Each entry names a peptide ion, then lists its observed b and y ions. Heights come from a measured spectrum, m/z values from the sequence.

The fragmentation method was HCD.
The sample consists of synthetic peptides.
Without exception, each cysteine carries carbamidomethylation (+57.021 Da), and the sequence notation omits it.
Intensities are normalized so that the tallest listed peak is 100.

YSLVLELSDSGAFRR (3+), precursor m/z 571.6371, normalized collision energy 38
#1 175.119 [35] "y1"
#2 251.103 [30] "b2"
#3 303.677 [3] "y5^2+"
#4 331.220 [2] "y2"
#5 347.193 [100] "y6^2+"
#6 364.187 [8] "b3"
#7 404.707 [6] "y7^2+"
#8 448.223 [10] "y8^2+"
#9 478.288 [1] "y3"
#10 504.765 [43] "y9^2+"
#11 569.286 [36] "y10^2+"
#12 606.347 [3] "y5"
#13 625.828 [88] "y11^2+"
#14 675.362 [53] "y12^2+"
#15 693.379 [26] "y6"
#16 731.904 [26] "y13^2+"
#17 775.420 [29] "y14^2+"
#18 808.406 [4] "y7"
#19 895.438 [9] "y8"
#20 1008.522 [5] "y9"
#21 1137.565 [4] "y10"
#22 1250.649 [2] "y11"

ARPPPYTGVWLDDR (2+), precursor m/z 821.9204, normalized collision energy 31
#1 175.119 [51] "y1"
#2 228.146 [54] "b2"
#3 290.146 [92] "y2"
#4 325.198 [2] "b3"
#5 405.173 [4] "y3"
#6 518.257 [2] "y4"
#7 611.299 [4] "y10^2+"
#8 659.825 [33] "y11^2+"
#9 682.367 [2] "b6"
#10 704.336 [4] "y5"
#11 708.351 [40] "y12^2+"
#12 840.436 [3] "b8"
#13 860.426 [4] "y7"
#14 939.505 [8] "b9"
#15 961.474 [6] "y8"
#16 1124.537 [2] "y9"
#17 1125.584 [6] "b10"
#18 1221.590 [17] "y10"
#19 1238.668 [3] "b11"
#20 1318.643 [11] "y11"
#21 1353.695 [74] "b12"
#22 1415.695 [100] "y12"
#23 1468.722 [28] "b13"

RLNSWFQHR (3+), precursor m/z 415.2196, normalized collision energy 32
#1 156.593 [6] "y2^2+"
#2 175.119 [90] "y1"
#3 270.192 [11] "b2"
#4 294.156 [8] "y4^2+"
#5 312.178 [36] "y2"
#6 329.177 [2] "b5^2+"
#7 384.235 [33] "b3"
#8 387.196 [18] "y5^2+"
#9 430.712 [34] "y6^2+"
#10 440.236 [74] "y3"
#11 471.267 [77] "b4"
#12 587.305 [100] "y4"
#13 657.347 [34] "b5"
#14 773.384 [100] "y5"
#15 804.415 [6] "b6"
#16 860.416 [21] "y6"
#17 932.474 [2] "b7"

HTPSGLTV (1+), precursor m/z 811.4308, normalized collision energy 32
#1 219.134 [7] "y2"
#2 239.114 [36] "b2"
#3 423.199 [2] "b4"
#4 476.271 [2] "y5"
#5 480.220 [2] "b5"
#6 573.324 [100] "y6"
#7 593.304 [9] "b6"
#8 674.372 [13] "y7"
#9 694.352 [7] "b7"

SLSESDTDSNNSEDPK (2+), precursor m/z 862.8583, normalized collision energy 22
#1 201.123 [20] "b2"
#2 244.166 [100] "y2"
#3 288.155 [15] "b3"
#4 359.193 [25] "y3"
#5 417.198 [8] "b4"
#6 504.230 [7] "b5"
#7 575.267 [14] "y5"
#8 619.257 [13] "b6"
#9 654.763 [7] "y12^2+"
#10 689.310 [13] "y6"
#11 719.284 [6] "y13^2+"
#12 720.305 [5] "b7"
#13 762.800 [94] "y14^2+"
#14 803.353 [13] "y7"
#15 835.332 [23] "b8"
#16 890.385 [26] "y8"
#17 1005.412 [33] "y9"
#18 1036.406 [5] "b10"
#19 1106.460 [40] "y10"
#20 1221.487 [28] "y11"
#21 1237.481 [5] "b12"
#22 1308.519 [55] "y12"
#23 1366.524 [7] "b13"
#24 1437.561 [8] "y13"
#25 1481.551 [54] "b14"
#26 1524.593 [18] "y14"

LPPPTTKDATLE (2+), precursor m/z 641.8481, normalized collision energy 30
#1 211.144 [53] "b2"
#2 308.197 [5] "b3"
#3 362.192 [1] "y3"
#4 461.256 [4] "b9^2+"
#5 488.253 [5] "y9^2+"
#6 511.779 [5] "b10^2+"
#7 536.780 [39] "y10^2+"
#8 568.322 [2] "b11^2+"
#9 585.306 [74] "y11^2+"
#10 777.399 [1] "y7"
#11 878.447 [2] "y8"
#12 921.504 [8] "b9"
#13 975.499 [15] "y9"
#14 1072.552 [100] "y10"
#15 1169.605 [2] "y11"